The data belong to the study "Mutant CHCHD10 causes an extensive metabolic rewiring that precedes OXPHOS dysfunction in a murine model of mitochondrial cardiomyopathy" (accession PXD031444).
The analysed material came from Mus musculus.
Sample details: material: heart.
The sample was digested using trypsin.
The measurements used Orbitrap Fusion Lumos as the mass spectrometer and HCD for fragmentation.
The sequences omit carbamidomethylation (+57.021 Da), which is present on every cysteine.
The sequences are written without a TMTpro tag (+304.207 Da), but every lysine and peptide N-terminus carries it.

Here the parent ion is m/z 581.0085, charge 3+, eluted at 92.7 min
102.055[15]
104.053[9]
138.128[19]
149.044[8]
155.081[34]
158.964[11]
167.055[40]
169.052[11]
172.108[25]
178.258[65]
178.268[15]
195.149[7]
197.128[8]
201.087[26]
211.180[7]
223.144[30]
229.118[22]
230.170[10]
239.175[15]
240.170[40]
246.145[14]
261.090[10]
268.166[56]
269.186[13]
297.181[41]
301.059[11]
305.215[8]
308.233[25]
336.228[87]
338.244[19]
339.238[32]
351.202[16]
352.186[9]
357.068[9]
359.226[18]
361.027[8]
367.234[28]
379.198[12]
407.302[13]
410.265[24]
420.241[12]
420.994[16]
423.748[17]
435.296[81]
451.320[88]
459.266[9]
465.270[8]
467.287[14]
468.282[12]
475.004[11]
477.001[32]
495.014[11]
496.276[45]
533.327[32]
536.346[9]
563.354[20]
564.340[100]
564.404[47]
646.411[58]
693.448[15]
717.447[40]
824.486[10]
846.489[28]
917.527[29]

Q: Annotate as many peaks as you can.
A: y1 +K = 451.32 | y2 +I = 564.40 | y3 +E = 693.45 | y4 +M = 824.49 | b1 +D = 420.24 | b2 +L = 533.33 | b3 +I = 646.41 | b4 +A = 717.45 | b5 +E = 846.49 | b6 +A = 917.53 | immonium E = 102.06 | immonium M = 104.05 | whole tag = 305.22

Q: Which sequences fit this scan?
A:
1. DLIAEAMEIK [0.99]

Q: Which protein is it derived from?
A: Serine/threonine-protein kinase 3 (Stk3, Q9JI10), residues 289 to 298.

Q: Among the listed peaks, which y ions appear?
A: y1, y2, y3 and y4.